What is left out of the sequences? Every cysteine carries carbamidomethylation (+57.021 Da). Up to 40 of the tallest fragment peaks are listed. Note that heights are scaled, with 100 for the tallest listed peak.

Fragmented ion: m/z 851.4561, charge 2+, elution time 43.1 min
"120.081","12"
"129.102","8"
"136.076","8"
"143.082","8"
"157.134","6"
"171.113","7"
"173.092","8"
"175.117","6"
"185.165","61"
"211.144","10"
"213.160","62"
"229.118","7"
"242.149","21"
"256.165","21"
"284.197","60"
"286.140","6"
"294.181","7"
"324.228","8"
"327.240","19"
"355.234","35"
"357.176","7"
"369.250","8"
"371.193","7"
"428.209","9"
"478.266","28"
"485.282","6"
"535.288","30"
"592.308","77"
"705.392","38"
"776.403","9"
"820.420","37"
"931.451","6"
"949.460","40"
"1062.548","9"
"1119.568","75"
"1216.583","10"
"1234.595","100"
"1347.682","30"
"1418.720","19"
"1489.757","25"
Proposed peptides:
- LVAAIDGLEDIGGPSFK | high
Modified residues: none | Calculated monoisotopic mass: 1700.8985 Da | Precursor error: -0.5 ppm | Intensity explained: 92% | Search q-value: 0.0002 | Observed mass: 1700.898 Da
Peak assignments:
"120.081","12" "F immonium"
"129.102","8" "y1-H2O"
"136.076","8" "unknown"
"143.082","8" "int. AA"
"157.134","6" "unknown"
"171.113","7" "int. VA"
"173.092","8" "unknown"
"175.117","6" "unknown"
"185.165","61" "a2"
"211.144","10" "unknown"
"213.160","62" "b2"
"229.118","7" "int. ID"
"242.149","21" "int. VAA"
"256.165","21" "int. AAI"
"284.197","60" "b3"
"286.140","6" "int. IDG"
"294.181","7" "y2"
"324.228","8" "unknown"
"327.240","19" "a4"
"355.234","35" "b4"
"357.176","7" "int. AIDG"
"369.250","8" "unknown"
"371.193","7" "int. AAID"
"428.209","9" "unknown"
"478.266","28" "y4"
"485.282","6" "unknown"
"535.288","30" "y5"
"592.308","77" "y6"
"705.392","38" "y7"
"776.403","9" "unknown"
"820.420","37" "y8"
"931.451","6" "y9-H2O"
"949.460","40" "y9"
"1062.548","9" "y10"
"1119.568","75" "y11"
"1216.583","10" "y12-H2O"
"1234.595","100" "y12"
"1347.682","30" "y13"
"1418.720","19" "y14"
"1489.757","25" "y15"

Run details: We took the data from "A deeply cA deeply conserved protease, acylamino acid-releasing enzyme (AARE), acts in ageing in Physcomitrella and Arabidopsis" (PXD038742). Sample details: organism: Physcomitrella patens. Proteins were cut into peptides with trypsin. Spectrometer: Q Exactive.